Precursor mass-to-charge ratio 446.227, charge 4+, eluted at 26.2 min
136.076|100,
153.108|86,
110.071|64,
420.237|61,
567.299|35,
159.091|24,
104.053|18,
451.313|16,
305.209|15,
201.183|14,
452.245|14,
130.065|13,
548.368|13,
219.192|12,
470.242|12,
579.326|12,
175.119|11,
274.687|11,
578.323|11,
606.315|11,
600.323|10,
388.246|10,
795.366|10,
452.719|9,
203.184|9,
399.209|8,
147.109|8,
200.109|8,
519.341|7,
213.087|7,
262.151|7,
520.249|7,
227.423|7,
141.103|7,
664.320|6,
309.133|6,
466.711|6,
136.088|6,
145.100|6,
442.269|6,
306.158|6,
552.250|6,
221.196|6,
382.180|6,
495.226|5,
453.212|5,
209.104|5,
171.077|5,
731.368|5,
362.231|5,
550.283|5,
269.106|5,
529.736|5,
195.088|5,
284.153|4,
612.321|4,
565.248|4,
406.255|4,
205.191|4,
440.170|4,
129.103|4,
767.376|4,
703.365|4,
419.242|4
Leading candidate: (itraq8)-M(ox)PDMHGNMPK(itraq8) (confident, 99%)
Modified residues: an iTRAQ 8-plex tag on the N-terminus, oxidation on M1 and an iTRAQ 8-plex tag on K10 | Formula: C61[13C]14H124N20[15N]2O21S3 | Calculated mass: 1780.8884 Da | Cleavages seen: 8 of 9 | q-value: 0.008 | Protein's organism: Capra hircus
Peak assignments: 110.071 = immonium H; 104.053 = immonium M; 451.313 = y1; 305.209 = intact tag; 452.245 = b1; 548.368 = y2; 274.687 = y2 2+; 600.323 = b3-CH4SO; 795.366 = b4; 664.320 = b3; 466.711 = b5 2+; 552.250 = b7 2+; 495.226 = b6 2+; 731.368 = b4-CH4SO; 440.170 = int(MHGN)

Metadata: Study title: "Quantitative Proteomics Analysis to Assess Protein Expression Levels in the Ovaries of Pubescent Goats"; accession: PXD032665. Material from Capra hircus was analysed. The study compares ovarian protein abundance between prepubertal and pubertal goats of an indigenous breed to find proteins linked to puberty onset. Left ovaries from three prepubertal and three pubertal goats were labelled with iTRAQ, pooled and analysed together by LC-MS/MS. Proteins were proteolysed with trypsin. Mass spectrometer used: Q Exactive HF.